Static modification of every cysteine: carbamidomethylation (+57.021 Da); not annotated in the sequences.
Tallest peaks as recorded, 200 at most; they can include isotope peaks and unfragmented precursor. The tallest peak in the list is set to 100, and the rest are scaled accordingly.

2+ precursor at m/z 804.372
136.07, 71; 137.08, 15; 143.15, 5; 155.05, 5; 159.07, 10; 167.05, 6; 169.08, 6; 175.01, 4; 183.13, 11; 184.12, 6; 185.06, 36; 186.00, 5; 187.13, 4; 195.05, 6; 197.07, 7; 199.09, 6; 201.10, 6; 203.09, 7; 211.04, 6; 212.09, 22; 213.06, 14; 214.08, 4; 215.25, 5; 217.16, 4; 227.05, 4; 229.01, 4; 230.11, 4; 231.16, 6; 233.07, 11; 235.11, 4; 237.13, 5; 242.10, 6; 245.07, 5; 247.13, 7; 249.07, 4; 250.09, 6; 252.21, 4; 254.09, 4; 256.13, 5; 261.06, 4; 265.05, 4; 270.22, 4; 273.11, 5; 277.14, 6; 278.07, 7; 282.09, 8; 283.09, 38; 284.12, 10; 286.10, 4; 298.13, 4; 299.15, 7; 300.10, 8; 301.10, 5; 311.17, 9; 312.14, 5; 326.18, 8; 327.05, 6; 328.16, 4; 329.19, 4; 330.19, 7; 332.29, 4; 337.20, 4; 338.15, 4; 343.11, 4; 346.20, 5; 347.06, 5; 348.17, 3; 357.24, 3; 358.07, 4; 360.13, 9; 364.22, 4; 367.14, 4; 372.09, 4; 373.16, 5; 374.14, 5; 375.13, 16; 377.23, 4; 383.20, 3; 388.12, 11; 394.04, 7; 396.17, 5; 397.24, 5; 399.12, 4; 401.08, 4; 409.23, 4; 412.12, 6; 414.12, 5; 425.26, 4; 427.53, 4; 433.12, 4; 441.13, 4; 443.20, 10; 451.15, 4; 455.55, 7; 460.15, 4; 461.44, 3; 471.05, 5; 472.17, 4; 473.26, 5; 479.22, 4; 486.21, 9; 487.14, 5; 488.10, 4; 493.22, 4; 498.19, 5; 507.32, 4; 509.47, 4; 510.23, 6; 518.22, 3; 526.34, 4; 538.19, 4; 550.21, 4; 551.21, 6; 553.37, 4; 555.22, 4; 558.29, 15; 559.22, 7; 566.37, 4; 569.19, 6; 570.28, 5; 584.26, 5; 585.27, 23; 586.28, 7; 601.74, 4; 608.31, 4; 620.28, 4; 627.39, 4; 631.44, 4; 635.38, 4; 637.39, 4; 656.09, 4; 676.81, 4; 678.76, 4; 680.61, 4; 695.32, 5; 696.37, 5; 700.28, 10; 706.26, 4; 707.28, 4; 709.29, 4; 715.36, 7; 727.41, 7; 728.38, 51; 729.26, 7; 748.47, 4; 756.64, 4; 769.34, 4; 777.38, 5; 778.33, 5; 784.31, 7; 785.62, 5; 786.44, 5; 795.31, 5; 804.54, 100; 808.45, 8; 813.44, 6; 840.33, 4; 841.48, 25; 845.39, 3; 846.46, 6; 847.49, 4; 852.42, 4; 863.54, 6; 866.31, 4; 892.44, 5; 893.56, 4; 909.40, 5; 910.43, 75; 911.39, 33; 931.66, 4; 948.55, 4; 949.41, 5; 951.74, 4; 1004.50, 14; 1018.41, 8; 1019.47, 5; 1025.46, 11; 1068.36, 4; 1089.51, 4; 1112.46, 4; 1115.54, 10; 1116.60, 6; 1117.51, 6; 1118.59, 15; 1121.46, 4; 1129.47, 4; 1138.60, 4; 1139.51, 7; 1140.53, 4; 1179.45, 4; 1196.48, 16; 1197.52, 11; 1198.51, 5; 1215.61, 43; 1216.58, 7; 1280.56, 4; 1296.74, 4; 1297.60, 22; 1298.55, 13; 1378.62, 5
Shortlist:
* FYTGNDPLDVWDR(+10.01), probability 99%
Modifications: a heavy SILAC label on R13 | Calculated monoisotopic mass: 1606.7291 Da | Backbone bonds with an ion: 11 of 12 | Species: Homo sapiens | Precursor neutral mass: 1606.729 Da
Ion assignments:
185.06 → y1
300.10 → y2
486.21 → y3
585.27 → y4
700.28 → y5
813.44 → y6
910.43 → y7
1025.46 → y8
1139.51 → y9
1196.48 → y10
1297.60 → y11
311.17 → b2
412.12 → b3
167.05 → y1-H2O
282.09 → y2-H2O
892.44 → y7-H2O
1121.46 → y9-H2O
1179.45 → y10-NH3
451.15 → b4-H2O
777.38 → b7-H2O
283.09 → a2
555.22 → a5
136.07 → imm Y
159.07 → imm W
586.28 → y4 iso1
911.39 → y7 iso1
1140.53 → y9 iso1
1197.52 → y10 iso1
1298.55 → y11 iso1

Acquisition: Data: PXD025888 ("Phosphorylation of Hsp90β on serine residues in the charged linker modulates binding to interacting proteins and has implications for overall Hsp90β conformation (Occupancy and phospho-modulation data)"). The biological material was derived from Homo sapiens. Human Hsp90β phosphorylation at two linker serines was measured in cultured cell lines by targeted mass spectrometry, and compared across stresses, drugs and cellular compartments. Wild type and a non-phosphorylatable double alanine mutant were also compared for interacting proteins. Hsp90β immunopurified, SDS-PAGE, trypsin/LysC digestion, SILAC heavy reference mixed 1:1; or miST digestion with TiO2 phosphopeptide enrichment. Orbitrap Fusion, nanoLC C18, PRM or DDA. Mass spectrometer used: Orbitrap Fusion. The fragment scans are low resolution (about ±0.5 m/z).